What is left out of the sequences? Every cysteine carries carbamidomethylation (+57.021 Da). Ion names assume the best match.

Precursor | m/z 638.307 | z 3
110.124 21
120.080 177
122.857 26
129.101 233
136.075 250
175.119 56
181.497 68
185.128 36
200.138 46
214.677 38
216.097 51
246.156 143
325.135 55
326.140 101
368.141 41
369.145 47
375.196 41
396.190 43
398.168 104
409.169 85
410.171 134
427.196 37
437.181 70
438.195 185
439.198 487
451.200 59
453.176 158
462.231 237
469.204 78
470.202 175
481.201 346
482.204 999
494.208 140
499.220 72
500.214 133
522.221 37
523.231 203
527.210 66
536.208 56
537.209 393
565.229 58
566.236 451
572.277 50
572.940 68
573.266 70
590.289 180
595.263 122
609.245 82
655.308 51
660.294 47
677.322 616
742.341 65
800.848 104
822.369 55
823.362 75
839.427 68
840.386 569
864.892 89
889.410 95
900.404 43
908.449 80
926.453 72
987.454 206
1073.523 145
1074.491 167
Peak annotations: 175.119 y1+ | 246.156 y2+ | 375.196 y3+ | 462.231 y4+ | 590.289 y5+ | 677.322 y6+ | 840.386 y7+ | 987.454 y8+ | 1074.491 y9+ | 800.848 y14++ | 864.892 y15++ | 900.404 y16++ | 185.128 b2+ | 839.427 b8+ | 926.453 b9+ | 1073.523 b10+ | 572.277 y5-H2O+ | 573.266 y5-NH3+ | 660.294 y6-NH3+ | 822.369 y7-H2O+ | 823.362 y7-NH3+ | 908.449 b9-H2O+ | 398.168 int(PGEN) | 527.210 int(ESFY) | 120.080 imm(F) | 136.075 imm(Y)
Possible peptides:
1) LAKPGENESFYSQSEAR: 99%
Modifications: none
Theoretical neutral mass: 1911.8963 Da
Share of listed intensity explained: 40%

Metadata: Origin (species): Toxoplasma gondii ME49. The protease used was trypsin. Recorded on Orbitrap Eclipse.